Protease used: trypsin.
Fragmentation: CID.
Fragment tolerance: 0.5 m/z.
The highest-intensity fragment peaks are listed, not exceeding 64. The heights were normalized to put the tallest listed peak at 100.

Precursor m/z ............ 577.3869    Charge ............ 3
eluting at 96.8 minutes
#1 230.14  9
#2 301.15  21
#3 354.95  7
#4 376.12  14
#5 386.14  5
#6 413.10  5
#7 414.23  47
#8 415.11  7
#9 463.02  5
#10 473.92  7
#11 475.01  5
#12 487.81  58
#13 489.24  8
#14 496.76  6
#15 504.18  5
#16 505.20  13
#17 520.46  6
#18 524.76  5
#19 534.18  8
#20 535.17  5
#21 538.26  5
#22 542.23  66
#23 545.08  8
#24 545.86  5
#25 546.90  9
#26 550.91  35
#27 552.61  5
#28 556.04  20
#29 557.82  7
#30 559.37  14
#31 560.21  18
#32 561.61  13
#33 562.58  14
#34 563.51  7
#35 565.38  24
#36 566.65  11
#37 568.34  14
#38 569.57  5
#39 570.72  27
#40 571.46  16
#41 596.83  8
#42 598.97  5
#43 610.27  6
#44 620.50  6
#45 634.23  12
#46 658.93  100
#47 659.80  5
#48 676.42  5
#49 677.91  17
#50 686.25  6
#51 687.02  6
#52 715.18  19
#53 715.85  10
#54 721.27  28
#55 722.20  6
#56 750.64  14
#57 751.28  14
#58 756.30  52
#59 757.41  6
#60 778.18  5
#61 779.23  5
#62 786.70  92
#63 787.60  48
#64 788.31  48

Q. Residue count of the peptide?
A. Its length is 12 residues.

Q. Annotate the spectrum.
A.
mz,ion
301.15,b1
376.12,y1
386.14,a2
414.23,b2
415.11,b2 13C
487.81,b7²⁺
489.24,y2
505.20,y7²⁺
542.23,y3-H2O
560.21,y3
561.61,y8²⁺
571.46,precursor-H2O³⁺
610.27,y9²⁺
658.93,y10²⁺
677.91,b11²⁺
715.85,y11²⁺
721.27,b5
722.20,b5 13C
756.30,y5
757.41,y5 13C

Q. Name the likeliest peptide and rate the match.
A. [+229.1629]-ALPPLPRPVALK[+229.1629]
How sure: 0.99

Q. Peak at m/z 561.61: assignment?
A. At m/z 561.61 the ion is y8²⁺, which denotes the last 8 residues (LPRPVALK), charge 2+.

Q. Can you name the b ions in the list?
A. b1, b2, b5, b7 and b11.